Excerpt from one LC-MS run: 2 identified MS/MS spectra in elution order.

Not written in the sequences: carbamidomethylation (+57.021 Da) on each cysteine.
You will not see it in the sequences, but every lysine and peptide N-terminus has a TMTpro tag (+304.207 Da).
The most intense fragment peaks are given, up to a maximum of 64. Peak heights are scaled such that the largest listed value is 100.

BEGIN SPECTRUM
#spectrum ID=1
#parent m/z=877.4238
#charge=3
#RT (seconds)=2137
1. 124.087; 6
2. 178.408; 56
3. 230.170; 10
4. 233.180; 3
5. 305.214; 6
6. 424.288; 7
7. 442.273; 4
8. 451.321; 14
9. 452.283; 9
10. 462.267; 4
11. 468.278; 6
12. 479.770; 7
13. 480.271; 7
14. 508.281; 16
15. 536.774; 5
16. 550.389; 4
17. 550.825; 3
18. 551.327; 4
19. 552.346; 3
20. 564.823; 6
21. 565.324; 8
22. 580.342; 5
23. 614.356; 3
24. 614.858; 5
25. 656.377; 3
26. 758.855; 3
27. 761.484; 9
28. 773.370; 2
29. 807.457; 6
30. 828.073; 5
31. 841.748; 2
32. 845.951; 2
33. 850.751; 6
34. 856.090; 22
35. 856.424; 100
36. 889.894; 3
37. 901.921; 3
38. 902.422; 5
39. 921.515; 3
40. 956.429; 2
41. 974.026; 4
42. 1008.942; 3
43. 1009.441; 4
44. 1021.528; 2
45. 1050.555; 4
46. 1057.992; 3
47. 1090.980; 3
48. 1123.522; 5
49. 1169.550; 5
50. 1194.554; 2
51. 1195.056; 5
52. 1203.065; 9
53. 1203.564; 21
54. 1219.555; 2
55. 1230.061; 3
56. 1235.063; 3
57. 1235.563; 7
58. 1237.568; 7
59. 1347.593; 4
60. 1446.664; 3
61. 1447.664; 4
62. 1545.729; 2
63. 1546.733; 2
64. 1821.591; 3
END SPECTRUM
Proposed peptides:
1. FQM[Oxidation]TQEVVCDECPNVK with a sodium ion in place of a proton (+21.982 Da); the site is not settled - 0.90
Fragment annotation:
y1 451.321
y2 550.389
y4 761.484
y5 921.515
y6^2+ 536.774
y8 1347.593
y9 1446.664
y10 1545.729
y10^2+ 773.370
y12^2+ 901.921
b1 452.283
b2 580.342
y7-H2O 1169.550
b6-CH4SO 1021.528
a1 424.288
a2 552.346
p-CH4SO^3+ 856.090
whole tag 305.214
y12^2+ isotope 902.422
y9 isotope 1447.664
y10 isotope 1546.733

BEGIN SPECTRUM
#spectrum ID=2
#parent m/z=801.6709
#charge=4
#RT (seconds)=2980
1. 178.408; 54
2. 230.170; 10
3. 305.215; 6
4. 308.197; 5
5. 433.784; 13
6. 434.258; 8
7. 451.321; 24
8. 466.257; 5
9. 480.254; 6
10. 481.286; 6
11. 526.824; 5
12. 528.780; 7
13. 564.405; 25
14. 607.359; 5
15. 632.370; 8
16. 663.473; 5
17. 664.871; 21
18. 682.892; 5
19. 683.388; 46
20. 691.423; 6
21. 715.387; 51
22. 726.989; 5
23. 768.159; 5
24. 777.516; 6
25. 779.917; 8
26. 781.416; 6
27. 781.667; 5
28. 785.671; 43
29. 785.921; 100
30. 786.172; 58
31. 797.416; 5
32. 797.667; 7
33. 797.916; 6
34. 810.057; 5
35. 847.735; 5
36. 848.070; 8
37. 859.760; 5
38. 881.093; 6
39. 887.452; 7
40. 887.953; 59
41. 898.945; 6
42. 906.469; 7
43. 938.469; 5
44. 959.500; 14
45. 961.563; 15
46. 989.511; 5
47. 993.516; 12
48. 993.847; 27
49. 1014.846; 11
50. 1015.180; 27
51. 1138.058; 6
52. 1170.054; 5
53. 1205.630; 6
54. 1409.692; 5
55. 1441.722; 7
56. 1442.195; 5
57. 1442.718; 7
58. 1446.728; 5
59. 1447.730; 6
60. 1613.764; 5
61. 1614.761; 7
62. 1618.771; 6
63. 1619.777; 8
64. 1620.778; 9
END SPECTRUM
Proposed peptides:
1. EKPSYDTETDPSEGLM[Oxidation]NVLK with a sodium ion in place of a proton (+21.982 Da); the site is not settled - 0.90
Fragment annotation:
y1 451.321
y2 564.405
y3 663.473
y4 777.516
y14^2+ 938.469
b1 434.258
b2^2+ 433.784
b5^2+ 607.359
b6^2+ 664.871
b8^2+ 779.917
b10^2+ 887.953
y14-CH4SO^2+ 906.469
p-CH4SO^4+ 785.671
p-NH3^4+ 797.416
whole tag 305.215
p-CH4SO^4+ isotope 785.921
p-CH4SO^4+ 2nd isotope 786.172
p-NH3^4+ isotope 797.667
p-NH3^4+ 2nd isotope 797.916

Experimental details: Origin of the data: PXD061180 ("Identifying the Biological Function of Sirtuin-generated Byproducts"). Sample: Homo sapiens. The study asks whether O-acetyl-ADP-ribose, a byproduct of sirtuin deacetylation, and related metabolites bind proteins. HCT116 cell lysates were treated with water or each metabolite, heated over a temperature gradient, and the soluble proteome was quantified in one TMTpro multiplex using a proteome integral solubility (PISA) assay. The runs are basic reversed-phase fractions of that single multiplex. Sample details: strain: HCT116; material: cell lysate; extract: soluble fraction after 48-58 °C heat gradient; multiplexed treatments: water control, O-acetyl-ADP-ribose, ADP-ribose, nicotinamide, NAD, AMP (1 mM each). The peptides come from proteins digested with trypsin. MS/MS on Orbitrap Fusion Lumos, fragmentation by HCD.